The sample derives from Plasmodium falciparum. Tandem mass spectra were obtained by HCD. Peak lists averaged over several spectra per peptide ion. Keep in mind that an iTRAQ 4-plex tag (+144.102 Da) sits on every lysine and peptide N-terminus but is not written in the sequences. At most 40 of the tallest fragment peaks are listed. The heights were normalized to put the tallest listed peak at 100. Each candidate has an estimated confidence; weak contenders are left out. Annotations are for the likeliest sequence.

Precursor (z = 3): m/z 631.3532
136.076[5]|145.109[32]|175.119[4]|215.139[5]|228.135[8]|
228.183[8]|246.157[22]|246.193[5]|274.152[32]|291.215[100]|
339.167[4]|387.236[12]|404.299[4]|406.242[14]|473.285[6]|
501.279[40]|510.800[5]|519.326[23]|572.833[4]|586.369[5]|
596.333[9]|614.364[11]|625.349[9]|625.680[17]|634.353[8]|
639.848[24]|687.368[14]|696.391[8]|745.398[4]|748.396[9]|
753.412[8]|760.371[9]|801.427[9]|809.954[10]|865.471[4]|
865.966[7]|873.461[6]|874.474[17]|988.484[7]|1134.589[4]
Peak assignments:
291.215: y1
406.242: y2
519.326: y3
634.353: y4
748.396: y5
510.800: y6++
596.333: y8++
639.848: y9++
696.391: y10++
753.412: y11++
809.954: y12++
274.152: b1
387.236: b2
501.279: b3
614.364: b4
572.833: b8++
687.368: b10++
801.427: b12++
246.157: a1
473.285: a3
586.369: a4
625.349: p-H2O+++
625.680: p-NH3+++
228.135: int LN
145.109: tag ion
Assignment: ELNISGNKNDIDK
Confidence: near certain
Formula: C72[13C]9H138N21[15N]3O27
Explained intensity: 83%
Stretches of unproven order: G6-N7